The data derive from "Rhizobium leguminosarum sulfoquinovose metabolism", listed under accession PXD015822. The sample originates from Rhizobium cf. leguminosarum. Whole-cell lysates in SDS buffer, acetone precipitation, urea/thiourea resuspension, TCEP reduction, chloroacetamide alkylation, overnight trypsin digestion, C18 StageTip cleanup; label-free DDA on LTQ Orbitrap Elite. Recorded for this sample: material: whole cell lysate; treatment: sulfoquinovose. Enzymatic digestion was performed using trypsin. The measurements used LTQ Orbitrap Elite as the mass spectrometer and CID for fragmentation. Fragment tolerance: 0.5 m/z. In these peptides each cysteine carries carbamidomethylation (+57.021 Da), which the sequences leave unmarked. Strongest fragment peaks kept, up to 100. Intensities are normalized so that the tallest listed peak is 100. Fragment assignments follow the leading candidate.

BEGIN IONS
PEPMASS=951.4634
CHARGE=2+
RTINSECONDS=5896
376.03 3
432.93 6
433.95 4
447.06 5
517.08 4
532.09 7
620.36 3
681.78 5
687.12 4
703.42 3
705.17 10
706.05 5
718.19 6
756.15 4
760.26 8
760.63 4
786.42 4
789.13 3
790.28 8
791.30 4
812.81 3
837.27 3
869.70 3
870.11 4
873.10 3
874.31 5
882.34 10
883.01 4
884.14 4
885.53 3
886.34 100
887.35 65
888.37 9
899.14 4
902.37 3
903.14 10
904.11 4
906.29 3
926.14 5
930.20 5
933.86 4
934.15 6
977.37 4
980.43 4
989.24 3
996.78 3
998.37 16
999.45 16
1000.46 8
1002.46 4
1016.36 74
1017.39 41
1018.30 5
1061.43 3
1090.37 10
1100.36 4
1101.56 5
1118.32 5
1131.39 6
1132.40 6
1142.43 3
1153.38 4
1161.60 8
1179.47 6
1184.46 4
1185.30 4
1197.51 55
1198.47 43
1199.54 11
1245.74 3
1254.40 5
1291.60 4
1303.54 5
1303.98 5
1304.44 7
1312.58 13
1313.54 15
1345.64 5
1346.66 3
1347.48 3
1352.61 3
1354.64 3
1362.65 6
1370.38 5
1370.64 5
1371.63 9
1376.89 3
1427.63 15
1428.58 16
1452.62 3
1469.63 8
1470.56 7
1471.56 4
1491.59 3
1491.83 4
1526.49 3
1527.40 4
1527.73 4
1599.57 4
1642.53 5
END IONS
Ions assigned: b3 376.03 | y4 532.09 | b6-18 687.12 | b6 705.17 | b6 isotope 706.05 | y5 718.19 | y7 886.34 | y7 isotope 887.35 | b8 903.14 | b8 isotope 904.11 | b9-18 998.37 | y8 999.45 | y8 isotope 1000.46 | b9 1016.36 | b9 isotope 1017.39 | y10-18 1179.47 | b11 1184.46 | y10 1197.51 | y10 isotope 1198.47 | y11 1312.58 | b12-18 1352.61 | b12 1370.64 | y12 1427.63 | y12 isotope 1428.58 | b13 1469.63 | b13 isotope 1470.56
Shortlist:
1) IFDVDDPTLPAWVEER | confident, 99%
Molecular formula: C87H128N20O28; Mass error: -4.4 ppm; Cleavages seen: 9 of 15; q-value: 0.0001; Order not fixed by the main ion series: I1-D3, P7-T8, P10-A11, E14-R16